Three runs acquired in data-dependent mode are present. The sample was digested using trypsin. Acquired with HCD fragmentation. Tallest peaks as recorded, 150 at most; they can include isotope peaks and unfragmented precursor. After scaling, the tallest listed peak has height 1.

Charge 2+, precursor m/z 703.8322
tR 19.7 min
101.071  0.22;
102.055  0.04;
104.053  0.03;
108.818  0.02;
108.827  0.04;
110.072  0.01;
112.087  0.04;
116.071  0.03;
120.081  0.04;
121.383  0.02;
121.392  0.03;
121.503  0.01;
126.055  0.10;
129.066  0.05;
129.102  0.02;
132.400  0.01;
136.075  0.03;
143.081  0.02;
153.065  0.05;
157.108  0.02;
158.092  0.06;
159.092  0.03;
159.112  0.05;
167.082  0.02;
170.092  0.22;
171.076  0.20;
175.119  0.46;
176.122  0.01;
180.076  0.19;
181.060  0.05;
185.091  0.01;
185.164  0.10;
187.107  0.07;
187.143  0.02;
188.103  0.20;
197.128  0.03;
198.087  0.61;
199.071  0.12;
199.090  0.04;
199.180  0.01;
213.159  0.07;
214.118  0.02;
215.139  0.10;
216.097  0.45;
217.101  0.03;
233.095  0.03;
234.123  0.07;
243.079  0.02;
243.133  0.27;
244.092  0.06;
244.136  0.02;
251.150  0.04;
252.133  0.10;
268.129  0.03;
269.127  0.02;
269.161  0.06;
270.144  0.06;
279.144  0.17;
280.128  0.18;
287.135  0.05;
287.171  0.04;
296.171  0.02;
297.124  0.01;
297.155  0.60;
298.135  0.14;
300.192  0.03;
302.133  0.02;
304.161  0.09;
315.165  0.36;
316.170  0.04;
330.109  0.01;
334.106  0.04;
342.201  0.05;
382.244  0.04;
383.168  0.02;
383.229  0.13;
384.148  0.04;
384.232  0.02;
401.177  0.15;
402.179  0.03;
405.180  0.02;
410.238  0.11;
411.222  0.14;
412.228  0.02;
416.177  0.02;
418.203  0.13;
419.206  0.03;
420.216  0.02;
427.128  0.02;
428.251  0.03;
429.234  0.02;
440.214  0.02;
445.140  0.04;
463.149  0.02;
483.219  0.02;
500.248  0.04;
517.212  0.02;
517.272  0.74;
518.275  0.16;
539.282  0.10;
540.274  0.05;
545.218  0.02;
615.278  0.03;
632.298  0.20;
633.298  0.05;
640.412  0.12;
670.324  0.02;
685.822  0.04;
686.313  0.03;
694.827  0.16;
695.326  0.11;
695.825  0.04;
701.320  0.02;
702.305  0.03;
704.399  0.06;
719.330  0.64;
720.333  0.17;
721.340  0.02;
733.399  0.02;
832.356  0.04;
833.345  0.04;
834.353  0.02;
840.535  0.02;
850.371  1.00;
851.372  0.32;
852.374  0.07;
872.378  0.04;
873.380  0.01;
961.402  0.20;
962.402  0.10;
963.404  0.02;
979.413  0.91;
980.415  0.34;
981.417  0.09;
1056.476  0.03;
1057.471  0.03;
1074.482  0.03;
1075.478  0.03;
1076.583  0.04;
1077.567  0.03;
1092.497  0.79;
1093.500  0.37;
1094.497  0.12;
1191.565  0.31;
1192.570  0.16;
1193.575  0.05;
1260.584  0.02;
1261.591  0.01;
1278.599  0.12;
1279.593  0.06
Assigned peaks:
y7	850.371
y8	979.413
y9	1092.497
y4	517.272
y6	719.330
b2-H2O	198.087
b3-H2O	297.155
y1	175.119
b2	216.097
y9 iso1	1093.500
b3	315.165
y8 iso1	980.415
y7 iso1	851.372
y10	1191.565
internal LE	243.133
a1	101.071
y8-H2O	961.402
y5	632.298
a2	188.103
y6 iso1	720.333
y4 iso1	518.275
y10 iso1	1192.570
precursor-H2O^2+	694.827
y3-NH3	401.177
b4-NH3	411.222
y3	418.203
y11	1278.599
b2-NH3	199.071
y9 iso2	1094.497
b4-H2O	410.238
precursor-H2O^2+ iso1	695.326
internal LE-CO	215.139
internal VL-CO	185.164
y8-H2O iso1	962.402
b5-H2O	539.282
y8 iso2	981.417
y2	304.161
internal VL	213.159
internal SV	187.107
y7 iso2	852.374
internal NE	244.092
y11 iso1	1279.593
y1-NH3	158.092
y5 iso1	633.298
y2-NH3	287.135
internal SV-CO	159.112
y10 iso2	1193.575
internal VLE	342.201
b2-H2O iso1	199.090
imm(R-NH3)	112.087
internal MSD	334.106
y7-NH3	833.345
y7-H2O	832.356
b3 iso1	316.170
a3	287.171
precursor-H2O^2+ iso2	695.825
b8-H2O	872.378
y4-NH3	500.248
imm(E)	102.055
y5-NH3	615.278
y9-H2O	1074.482
imm(M)	104.053
b2 iso1	217.101
y9-H2O iso1	1075.478
y3 iso1	419.206
b4	428.251
y3-NH3 iso1	402.179
internal SVL	300.192
y8-H2O iso2	963.404
b6-H2O	670.324
b4-NH3 iso1	412.228
y6 iso2	721.340
internal VN	214.118
internal EMSD	463.149
internal LE iso1	244.136
y1-H2O	157.108
y6-H2O	701.320
y11-H2O	1260.584
internal SDV	302.133
internal SVLE	429.234
internal SDVN	416.177
y7-NH3 iso1	834.353
y1 iso1	176.122
y11-H2O iso1	1261.591
b8-H2O iso1	873.380
Peptide: QSVLEMSDVNER
Confidence in the match: secure, 99%
Matched intensity: 80%
Measured neutral mass: 1405.650 Da